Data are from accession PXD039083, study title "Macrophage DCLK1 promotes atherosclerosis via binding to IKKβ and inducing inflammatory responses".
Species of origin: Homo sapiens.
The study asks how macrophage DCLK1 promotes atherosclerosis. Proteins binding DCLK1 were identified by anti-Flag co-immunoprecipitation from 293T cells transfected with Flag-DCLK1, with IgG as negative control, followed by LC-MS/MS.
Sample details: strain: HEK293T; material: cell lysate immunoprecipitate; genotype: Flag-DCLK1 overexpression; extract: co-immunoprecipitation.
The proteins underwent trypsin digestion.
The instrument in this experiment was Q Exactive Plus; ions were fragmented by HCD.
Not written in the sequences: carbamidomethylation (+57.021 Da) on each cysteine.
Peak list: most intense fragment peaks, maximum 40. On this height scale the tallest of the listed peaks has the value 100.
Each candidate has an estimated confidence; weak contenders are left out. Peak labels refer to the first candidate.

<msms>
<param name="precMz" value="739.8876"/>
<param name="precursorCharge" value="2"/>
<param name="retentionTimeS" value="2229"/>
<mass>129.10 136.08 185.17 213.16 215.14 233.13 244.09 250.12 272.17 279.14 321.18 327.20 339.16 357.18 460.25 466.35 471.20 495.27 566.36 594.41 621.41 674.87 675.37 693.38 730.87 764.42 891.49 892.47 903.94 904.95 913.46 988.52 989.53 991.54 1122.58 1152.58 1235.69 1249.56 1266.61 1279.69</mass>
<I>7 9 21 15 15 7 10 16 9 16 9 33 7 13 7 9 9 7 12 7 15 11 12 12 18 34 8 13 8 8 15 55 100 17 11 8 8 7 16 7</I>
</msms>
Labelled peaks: none made
Leading candidate: none found